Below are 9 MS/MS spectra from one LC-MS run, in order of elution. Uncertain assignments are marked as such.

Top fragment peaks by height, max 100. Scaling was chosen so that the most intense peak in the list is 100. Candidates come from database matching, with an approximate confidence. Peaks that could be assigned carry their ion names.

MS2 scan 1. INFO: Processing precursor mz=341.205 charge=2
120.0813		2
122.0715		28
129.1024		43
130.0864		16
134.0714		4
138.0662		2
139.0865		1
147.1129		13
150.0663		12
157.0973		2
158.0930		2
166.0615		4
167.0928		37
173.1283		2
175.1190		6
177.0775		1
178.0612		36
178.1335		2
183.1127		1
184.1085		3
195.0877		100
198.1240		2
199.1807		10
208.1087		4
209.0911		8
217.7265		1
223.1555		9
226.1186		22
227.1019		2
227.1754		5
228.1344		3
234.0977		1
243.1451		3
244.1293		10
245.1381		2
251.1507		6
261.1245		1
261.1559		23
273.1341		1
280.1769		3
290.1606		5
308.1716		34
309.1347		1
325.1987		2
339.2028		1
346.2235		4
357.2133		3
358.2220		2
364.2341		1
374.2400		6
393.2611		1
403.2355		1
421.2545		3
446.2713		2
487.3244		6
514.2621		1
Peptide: no reliable match

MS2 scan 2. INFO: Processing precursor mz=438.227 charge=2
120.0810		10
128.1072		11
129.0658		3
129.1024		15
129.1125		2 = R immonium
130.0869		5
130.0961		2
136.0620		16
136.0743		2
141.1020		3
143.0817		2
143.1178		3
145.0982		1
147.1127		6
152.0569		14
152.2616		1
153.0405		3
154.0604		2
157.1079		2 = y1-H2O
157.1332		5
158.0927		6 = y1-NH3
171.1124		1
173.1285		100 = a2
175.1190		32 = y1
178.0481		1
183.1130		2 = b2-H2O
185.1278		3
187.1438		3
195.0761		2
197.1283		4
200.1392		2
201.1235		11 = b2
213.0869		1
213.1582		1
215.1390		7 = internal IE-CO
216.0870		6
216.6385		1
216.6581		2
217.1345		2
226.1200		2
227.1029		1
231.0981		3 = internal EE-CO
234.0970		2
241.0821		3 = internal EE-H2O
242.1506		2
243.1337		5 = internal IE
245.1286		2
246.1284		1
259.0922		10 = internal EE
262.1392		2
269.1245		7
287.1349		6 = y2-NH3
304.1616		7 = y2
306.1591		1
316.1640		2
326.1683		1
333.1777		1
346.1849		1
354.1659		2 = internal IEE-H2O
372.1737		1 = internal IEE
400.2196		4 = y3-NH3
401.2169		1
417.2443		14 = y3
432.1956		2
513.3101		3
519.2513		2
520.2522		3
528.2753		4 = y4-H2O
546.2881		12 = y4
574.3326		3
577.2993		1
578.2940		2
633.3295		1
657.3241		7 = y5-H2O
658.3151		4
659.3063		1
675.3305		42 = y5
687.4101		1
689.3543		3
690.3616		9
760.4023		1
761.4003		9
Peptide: SIEEIER
Confidence: 85%

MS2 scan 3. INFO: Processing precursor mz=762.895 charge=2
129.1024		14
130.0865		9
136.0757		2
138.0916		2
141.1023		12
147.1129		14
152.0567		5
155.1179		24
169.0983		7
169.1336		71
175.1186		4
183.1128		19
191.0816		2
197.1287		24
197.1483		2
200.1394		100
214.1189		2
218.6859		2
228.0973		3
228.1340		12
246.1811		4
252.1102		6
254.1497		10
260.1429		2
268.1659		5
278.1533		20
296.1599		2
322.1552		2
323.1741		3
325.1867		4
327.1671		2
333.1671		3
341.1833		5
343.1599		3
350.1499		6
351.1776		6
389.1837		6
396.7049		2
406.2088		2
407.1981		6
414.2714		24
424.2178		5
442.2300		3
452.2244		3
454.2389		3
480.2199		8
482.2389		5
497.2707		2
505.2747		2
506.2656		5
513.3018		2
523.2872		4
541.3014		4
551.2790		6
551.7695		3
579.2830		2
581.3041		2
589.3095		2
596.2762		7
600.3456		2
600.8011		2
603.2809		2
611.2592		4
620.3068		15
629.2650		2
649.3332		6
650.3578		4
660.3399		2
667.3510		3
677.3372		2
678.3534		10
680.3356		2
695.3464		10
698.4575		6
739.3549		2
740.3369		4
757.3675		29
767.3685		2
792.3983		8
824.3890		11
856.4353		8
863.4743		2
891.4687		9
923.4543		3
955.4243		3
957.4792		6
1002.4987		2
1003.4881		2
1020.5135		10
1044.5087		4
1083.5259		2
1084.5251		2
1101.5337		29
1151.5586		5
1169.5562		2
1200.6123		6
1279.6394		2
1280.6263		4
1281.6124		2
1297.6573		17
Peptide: none found

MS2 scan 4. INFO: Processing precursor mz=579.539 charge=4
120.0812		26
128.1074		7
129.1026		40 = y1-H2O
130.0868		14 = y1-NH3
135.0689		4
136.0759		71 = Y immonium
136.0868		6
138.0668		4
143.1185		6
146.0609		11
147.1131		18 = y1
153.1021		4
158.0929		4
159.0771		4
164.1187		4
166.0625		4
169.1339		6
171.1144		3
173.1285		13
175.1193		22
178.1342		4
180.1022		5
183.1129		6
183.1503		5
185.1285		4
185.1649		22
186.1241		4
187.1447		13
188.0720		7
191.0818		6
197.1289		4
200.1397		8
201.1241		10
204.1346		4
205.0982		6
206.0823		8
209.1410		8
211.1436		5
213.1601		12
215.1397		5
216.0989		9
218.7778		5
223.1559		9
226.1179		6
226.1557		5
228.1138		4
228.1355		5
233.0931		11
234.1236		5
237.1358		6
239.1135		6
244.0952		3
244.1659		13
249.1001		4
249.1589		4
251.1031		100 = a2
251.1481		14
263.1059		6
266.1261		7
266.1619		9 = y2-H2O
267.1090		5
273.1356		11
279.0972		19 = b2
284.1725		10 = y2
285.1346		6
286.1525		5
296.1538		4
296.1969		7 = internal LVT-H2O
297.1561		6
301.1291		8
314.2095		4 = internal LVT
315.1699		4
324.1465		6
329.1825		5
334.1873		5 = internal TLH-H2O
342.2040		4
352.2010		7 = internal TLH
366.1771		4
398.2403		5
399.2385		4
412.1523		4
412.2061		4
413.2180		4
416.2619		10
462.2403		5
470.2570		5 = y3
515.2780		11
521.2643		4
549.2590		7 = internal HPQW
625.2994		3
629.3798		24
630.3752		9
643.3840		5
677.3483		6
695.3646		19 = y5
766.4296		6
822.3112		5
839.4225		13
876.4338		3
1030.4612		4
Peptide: DYLVTLHQQEQQHPQWHK
Confidence: 80%

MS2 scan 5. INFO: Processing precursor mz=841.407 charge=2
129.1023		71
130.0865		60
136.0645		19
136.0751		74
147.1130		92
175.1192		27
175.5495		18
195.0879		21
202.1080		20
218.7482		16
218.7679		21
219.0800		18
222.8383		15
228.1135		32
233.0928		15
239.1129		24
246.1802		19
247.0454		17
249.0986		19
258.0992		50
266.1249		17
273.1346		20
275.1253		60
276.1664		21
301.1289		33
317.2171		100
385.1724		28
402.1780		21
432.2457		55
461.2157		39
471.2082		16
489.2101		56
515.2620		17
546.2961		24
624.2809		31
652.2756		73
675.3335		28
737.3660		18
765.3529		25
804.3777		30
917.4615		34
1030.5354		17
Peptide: not identified

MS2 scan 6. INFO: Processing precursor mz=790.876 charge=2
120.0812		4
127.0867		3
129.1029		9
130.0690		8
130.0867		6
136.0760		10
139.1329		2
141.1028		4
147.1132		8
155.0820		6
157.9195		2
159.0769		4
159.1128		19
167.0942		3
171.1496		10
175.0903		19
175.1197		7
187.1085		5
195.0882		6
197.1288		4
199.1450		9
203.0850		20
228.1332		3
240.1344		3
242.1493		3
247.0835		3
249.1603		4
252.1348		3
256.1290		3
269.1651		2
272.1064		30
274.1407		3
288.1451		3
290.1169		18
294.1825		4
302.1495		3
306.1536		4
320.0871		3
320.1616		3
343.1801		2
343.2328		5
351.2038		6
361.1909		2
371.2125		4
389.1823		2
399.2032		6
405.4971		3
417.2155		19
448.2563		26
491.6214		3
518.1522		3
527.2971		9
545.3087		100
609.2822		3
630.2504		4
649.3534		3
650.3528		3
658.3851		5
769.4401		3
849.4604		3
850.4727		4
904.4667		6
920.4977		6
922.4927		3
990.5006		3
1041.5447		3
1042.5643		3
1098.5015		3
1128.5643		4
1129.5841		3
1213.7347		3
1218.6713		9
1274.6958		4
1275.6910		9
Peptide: no peptide assigned

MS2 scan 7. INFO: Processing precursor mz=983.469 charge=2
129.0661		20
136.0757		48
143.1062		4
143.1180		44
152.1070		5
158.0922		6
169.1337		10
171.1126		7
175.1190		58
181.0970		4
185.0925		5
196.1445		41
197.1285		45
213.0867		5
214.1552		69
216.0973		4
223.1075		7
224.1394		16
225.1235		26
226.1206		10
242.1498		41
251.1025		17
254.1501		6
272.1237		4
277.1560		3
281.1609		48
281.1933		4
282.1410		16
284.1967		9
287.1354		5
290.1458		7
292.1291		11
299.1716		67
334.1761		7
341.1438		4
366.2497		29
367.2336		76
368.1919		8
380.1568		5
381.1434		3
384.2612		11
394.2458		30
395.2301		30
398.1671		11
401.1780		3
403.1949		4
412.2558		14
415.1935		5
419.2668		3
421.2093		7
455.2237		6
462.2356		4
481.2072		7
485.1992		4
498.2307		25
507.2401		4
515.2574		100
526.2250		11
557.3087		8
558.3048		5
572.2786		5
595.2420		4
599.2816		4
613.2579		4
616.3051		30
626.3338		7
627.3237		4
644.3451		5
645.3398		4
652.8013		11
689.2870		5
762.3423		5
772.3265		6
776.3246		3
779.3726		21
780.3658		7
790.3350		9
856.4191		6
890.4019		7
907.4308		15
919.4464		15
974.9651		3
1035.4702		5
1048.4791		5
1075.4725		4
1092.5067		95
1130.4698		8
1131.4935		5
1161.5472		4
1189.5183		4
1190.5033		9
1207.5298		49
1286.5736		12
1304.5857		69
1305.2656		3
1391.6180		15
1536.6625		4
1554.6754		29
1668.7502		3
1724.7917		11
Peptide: not identified

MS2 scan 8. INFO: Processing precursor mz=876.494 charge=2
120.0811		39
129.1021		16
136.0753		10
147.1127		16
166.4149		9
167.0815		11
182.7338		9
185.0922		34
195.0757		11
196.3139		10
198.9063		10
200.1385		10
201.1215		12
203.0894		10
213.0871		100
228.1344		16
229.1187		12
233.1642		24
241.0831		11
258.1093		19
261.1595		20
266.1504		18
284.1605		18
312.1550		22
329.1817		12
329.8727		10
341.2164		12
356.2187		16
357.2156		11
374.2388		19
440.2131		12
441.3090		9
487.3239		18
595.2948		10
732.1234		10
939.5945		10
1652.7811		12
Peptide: unidentified

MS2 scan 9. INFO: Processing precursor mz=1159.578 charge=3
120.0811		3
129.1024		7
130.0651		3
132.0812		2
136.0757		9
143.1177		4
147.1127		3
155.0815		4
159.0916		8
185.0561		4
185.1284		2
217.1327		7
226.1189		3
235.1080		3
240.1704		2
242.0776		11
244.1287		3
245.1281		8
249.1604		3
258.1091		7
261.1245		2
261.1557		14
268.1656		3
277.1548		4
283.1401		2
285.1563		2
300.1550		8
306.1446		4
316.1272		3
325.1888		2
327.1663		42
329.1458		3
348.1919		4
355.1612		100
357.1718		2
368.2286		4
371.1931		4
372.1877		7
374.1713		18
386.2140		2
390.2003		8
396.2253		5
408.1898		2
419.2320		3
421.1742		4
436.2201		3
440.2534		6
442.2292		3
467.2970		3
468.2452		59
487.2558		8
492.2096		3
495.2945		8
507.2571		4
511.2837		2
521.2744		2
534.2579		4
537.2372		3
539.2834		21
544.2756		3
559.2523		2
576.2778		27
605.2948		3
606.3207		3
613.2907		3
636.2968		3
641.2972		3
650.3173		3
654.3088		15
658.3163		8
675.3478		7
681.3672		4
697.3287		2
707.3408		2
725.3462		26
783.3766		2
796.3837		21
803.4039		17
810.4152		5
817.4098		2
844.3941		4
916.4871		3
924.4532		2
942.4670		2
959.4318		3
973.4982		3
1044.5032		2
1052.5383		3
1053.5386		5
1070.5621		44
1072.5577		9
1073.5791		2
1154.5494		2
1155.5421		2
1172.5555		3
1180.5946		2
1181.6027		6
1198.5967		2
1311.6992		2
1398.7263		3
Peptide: no confident match

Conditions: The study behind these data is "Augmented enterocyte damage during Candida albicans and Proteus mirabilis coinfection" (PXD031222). The study covers Candida albicans and Proteus mirabilis HI4320. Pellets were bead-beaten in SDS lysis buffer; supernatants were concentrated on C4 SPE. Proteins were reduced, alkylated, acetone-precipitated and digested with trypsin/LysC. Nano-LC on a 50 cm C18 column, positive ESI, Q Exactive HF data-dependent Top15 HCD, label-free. Experimental condition: strain: HI4320; medium: KBM cell culture medium; treatment: none (unconditioned medium); time: 5 h. Proteins were subjected to digestion with trypsin. The measurements were made on Q Exactive HF.